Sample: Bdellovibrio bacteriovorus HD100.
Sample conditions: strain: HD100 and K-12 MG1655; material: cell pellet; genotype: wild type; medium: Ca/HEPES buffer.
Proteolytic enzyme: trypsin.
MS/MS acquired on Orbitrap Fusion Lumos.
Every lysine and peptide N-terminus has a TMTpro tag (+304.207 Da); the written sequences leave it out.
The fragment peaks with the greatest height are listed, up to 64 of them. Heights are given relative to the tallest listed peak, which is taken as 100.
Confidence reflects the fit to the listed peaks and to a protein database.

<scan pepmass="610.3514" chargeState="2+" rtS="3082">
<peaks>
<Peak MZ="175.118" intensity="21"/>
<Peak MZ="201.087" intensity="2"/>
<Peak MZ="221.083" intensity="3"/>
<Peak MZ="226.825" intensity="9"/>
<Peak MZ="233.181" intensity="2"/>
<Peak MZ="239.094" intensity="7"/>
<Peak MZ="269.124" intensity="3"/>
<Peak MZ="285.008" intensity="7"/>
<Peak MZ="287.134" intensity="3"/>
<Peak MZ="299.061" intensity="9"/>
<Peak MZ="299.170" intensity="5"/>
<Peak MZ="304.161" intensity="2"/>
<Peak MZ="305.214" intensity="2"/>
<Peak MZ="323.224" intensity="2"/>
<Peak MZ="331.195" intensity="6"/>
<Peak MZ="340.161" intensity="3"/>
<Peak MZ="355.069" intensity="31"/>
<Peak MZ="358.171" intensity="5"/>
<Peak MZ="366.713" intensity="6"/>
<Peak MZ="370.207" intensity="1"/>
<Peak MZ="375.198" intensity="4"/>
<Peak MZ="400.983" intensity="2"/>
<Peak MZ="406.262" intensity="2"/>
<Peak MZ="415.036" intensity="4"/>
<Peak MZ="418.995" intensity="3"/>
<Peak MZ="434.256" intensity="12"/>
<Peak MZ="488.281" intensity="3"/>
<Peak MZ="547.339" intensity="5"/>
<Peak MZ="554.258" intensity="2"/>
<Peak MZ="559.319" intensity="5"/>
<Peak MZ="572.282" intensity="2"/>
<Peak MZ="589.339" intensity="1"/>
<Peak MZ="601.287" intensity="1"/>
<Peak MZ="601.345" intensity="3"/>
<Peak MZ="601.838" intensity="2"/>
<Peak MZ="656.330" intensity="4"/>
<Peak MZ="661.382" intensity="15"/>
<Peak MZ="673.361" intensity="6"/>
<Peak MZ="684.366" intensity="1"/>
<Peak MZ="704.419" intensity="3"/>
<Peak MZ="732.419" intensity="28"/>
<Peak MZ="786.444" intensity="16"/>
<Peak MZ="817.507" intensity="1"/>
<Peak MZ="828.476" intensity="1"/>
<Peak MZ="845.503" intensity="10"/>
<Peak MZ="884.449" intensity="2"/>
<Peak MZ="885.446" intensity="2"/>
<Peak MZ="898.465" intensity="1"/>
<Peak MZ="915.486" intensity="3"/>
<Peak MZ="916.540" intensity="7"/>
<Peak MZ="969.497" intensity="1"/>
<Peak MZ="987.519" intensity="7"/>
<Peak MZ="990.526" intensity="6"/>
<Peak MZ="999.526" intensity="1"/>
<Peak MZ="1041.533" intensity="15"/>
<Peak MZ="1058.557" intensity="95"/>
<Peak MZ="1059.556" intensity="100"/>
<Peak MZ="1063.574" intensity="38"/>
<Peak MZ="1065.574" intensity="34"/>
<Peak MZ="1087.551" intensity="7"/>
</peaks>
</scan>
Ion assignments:
  175.118 y1+
  287.134 y2-NH3+
  299.170 int INA
  304.161 y2+
  305.214 tag ion
  358.171 y3-NH3+
  370.207 int NALA
  375.198 y3+
  406.262 a1+
  434.256 b1+
  488.281 y4+
  547.339 b2+
  559.319 y5+
  601.345 precursor-H2O++
  601.838 precursor-NH3++
  656.330 y6-NH3+
  661.382 b3+
  673.361 y6+
  732.419 b4+
  786.444 y7+
  817.507 a5+
  828.476 b5-NH3+
  845.503 b5+
  916.540 b6+
Proposed sequence: EINALAER
Reliability: 99%
Next best: nothing close
Modifications: only the fixed ones | Molecular formula: C46[13C]7H91N13[15N]2O17 | Calculated mass: 1218.6893 Da | Matched intensity: 28% | Bonds covered: 7 of 7 | Protein: Swiss Army Knife 2H phosphoesterase domain-containing protein (Bd2054, Q6MLF7) | Residues the ladder does not order: none